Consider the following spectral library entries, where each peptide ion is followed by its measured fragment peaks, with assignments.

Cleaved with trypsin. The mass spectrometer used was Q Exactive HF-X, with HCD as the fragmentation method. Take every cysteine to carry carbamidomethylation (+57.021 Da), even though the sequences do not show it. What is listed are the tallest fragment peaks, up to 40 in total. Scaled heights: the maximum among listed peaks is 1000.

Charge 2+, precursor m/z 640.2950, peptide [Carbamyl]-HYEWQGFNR
978.551	1000
110.073	696 (imm. H)
807.401	636 (y6)
202.085	609
618.790	583
1099.512	580 (y8)
977.548	554
936.445	549 (y7)
456.157	495
181.075	429 (b1)
153.079	415 (a1)
301.155	394
129.104	375
493.258	371 (y4)
907.513	334
283.144	320
621.320	311 (y5)
299.118	281
428.162	267
174.090	246
1077.621	243
175.122	238 (y1)
273.136	232
906.511	229
778.468	206
255.149	204
136.078	201 (imm. Y)
777.466	200
539.315	198
244.169	187
631.342	161
344.140	153 (b2)
976.547	153
147.115	148
631.787	140
586.328	131
706.428	124
184.075	122
215.143	109
412.168	109
Reliability: high